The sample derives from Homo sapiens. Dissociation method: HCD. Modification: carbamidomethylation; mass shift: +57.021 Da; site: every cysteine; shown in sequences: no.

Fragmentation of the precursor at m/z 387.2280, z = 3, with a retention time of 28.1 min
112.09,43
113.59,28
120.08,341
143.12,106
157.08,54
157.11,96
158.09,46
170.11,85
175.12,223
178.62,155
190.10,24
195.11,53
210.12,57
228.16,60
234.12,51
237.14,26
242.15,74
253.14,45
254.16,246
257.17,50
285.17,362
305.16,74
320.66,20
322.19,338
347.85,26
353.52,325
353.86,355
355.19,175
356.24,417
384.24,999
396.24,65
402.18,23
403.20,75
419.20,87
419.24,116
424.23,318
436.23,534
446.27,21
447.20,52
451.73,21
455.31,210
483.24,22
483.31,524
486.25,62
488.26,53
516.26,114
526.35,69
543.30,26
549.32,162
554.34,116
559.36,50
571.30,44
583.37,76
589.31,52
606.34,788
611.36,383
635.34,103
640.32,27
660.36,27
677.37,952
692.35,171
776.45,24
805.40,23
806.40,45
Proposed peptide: RQVVAGLNFR, probability 0.99
PTMs: none
Theoretical neutral mass: 1158.6622 Da
Precursor mass error: -0.0 ppm
Matched intensity: 68%
Backbone bonds with an ion: 8 of 9
Protein match: Kininogen-1 (KNG1, P01042)
Protein positions: 187-196
Organism: Homo sapiens
Neutral mass: 1158.662 Da
Peaks accounted for:
- y1, 175.12
- y2, 322.19
- y3, 436.23
- y4, 549.32
- y5, 606.34
- y6, 677.37
- y7, 776.45
- b2, 285.17
- b3, 384.24
- b4, 483.31
- b4^2, 242.15
- b5, 554.34
- b6, 611.36
- y1-18, 157.11
- y1-17, 158.09
- y2-17, 305.16
- y3-17, 419.20
- y5-17, 589.31
- a2, 257.17
- a3, 356.24
- a4, 455.31
- a5, 526.35
- a6, 583.37
- imm(R-17), 112.09
- imm(F), 120.08